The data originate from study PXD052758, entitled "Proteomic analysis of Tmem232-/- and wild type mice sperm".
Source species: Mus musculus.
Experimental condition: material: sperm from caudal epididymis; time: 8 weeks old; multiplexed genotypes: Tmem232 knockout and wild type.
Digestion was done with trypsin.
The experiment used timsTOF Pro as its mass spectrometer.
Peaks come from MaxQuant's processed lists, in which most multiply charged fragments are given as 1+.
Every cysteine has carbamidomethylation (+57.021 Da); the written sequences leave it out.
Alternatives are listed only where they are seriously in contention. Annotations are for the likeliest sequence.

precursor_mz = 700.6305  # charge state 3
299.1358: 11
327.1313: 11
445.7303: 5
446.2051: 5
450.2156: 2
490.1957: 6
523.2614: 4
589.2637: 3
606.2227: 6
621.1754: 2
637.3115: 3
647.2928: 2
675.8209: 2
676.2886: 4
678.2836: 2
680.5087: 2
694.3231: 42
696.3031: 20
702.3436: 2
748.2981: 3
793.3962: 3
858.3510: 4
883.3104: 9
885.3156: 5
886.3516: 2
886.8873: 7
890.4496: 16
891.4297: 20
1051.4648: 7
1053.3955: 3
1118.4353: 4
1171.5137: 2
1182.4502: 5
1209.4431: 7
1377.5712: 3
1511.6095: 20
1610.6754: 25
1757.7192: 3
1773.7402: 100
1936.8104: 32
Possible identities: no peptide assigned
Precursor neutral mass: 2098.870 Da